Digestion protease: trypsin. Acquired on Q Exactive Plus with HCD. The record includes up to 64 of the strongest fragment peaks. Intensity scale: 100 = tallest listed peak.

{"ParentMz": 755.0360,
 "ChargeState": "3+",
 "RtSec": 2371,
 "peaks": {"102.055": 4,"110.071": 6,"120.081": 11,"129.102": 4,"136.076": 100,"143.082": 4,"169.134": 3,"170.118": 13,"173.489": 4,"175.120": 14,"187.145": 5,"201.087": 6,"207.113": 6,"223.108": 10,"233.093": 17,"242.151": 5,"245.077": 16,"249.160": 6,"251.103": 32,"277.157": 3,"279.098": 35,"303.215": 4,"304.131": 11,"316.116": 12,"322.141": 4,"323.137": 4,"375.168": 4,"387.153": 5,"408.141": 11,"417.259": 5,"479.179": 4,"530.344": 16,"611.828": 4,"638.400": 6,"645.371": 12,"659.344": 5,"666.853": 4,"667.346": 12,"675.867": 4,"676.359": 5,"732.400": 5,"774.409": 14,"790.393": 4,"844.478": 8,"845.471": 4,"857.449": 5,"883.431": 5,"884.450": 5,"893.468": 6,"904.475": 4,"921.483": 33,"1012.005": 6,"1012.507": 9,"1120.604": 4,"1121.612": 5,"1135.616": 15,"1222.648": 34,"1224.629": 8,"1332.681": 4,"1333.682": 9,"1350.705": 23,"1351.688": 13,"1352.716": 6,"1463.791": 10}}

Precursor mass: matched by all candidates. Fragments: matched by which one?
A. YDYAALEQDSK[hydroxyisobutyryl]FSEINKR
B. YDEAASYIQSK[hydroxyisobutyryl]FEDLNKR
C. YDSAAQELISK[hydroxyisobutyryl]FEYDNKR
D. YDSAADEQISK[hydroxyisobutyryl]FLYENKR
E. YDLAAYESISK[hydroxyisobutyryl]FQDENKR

B, namely YDEAASYIQSK[hydroxyisobutyryl]FEDLNKR. Series b and y, matched ions: 6 for A, 17 for B, 4 for C, 4 for D and 6 for E.

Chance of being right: 0.90
Peak labels:
102.055  E immonium
120.081  F immonium
136.076  Y immonium
143.082  int AA
175.120  y1
201.087  int EA
242.151  int IQ
245.077  int DE
249.160  int YI-CO
251.103  a2
277.157  int YI
279.098  b2
303.215  y2
304.131  int ASY-H2O
316.116  int DEA
322.141  int ASY
387.153  int DEAA
408.141  b3
417.259  y3
479.179  b4
530.344  y4
611.828  y9++
645.371  y5
666.853  y10-H2O++
667.346  y10-NH3++
732.400  y11++
774.409  y6
857.449  y13++
884.450  y14-NH3++
921.483  y7
1135.616  y8
1222.648  y9
1333.682  y10-NH3
1350.705  y10
1463.791  y11